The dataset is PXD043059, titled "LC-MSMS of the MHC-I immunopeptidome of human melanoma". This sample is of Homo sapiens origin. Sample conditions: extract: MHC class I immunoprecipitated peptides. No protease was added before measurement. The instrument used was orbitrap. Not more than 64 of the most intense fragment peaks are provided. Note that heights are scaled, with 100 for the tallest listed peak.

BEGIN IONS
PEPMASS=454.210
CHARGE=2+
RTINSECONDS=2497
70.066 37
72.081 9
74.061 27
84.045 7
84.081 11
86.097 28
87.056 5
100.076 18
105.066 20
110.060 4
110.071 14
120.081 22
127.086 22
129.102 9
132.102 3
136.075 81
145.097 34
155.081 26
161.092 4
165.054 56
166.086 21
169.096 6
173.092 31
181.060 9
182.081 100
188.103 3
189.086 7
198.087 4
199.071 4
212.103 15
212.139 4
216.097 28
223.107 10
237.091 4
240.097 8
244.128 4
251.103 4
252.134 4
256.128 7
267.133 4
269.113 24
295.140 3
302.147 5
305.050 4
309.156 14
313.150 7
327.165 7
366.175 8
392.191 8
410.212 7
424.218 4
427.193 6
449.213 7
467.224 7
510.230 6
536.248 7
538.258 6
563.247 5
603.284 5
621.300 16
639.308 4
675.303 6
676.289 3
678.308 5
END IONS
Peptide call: ATGPPNTSY, very high
Modified residues: none
Chemical formula: C39H58N10O15
Calculated mass: 906.4083 Da
Bond coverage: 7 of 8
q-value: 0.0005
Protein match: Tumor susceptibility gene 101 protein (TSG101, Q99816)
Residues: 155-163
Marked peaks:
* 182.08 = y1
* 269.11 = y2
* 678.31 = y6
* 173.09 = b2
* 327.17 = b4
* 424.22 = b5
* 538.26 = b6
* 639.31 = b7
* 251.10 = y2-H2O
* 563.25 = y5-H2O
* 155.08 = b2-H2O
* 212.10 = b3-H2O
* 309.16 = b4-H2O
* 621.30 = b7-H2O
* 145.10 = a2
* 161.09 = internal TS-CO
* 188.10 = internal NT-CO
* 189.09 = internal TS
* 198.09 = internal NT-H2O
* 216.10 = internal NT
* 252.13 = internal GPP
* 256.13 = internal TGP
* 295.14 = internal PNT-H2O
* 313.15 = internal PNT
* 366.18 = internal GPPN
* 70.07 = immonium P
* 74.06 = immonium T
* 87.06 = immonium N
* 136.08 = immonium Y